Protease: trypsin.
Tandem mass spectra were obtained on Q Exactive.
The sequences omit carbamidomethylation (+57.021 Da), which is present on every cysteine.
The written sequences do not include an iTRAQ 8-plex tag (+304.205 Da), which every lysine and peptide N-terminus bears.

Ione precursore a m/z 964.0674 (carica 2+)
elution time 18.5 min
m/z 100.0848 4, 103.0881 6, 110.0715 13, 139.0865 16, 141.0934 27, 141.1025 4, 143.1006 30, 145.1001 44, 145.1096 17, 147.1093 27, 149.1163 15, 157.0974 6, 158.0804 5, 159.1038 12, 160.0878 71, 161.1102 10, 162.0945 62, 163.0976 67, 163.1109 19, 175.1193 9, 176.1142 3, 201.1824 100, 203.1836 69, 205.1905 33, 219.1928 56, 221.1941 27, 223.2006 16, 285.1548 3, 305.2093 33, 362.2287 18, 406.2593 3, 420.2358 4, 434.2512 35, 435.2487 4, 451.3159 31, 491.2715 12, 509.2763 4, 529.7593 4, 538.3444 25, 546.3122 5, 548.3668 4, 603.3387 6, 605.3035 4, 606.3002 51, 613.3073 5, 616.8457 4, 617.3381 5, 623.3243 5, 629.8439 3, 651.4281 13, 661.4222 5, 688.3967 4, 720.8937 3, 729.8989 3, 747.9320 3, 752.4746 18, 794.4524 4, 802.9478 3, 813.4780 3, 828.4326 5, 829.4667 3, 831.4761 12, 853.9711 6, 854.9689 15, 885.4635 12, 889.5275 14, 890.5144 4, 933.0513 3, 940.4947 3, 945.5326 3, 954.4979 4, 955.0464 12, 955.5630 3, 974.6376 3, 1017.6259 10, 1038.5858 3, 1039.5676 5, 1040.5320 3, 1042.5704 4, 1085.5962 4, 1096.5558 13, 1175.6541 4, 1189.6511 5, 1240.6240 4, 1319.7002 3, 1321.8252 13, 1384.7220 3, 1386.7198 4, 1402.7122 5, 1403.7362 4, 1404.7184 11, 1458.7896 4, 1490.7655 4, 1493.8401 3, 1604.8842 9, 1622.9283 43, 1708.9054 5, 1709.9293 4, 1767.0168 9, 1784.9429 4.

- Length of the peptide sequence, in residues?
  Number of residues: 9.

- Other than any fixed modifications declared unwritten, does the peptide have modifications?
  The answer is no.

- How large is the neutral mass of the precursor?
  Taking the proton mass 1.00728 off the m/z and then multiplying by 2 gives 1926.120 Da.

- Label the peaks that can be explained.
  110.0715 immonium H, 305.2093 cleaved tag, 406.2593 a1, 434.2512 b1, 451.3159 y1, 491.2715 b2, 538.3444 y2, 606.3002 b3, 629.8439 b6-H2O++, 651.4281 y3, 661.4222 y6++, 729.8989 b8-H2O++, 752.4746 y4, 889.5275 y5, 955.0464 parent-H2O++, 955.5630 parent-NH3++, 1038.5858 b4, 1175.6541 b5, 1321.8252 y6, 1458.7896 b8-H2O

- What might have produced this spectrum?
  {"EGDKHTLSK": "99%"}

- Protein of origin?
  Protein S100-A6 (S100A6, P06703), residues 23 to 31.

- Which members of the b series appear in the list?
  b1, b2, b3, b4 and b5.

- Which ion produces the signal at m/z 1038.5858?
  The peak at m/z 1038.5858 belongs to b4, i.e. the first 4 residues (EGDK), charge 1+.

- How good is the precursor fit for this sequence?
  The deviation from the calculated m/z of 964.0724 is -5.2 ppm.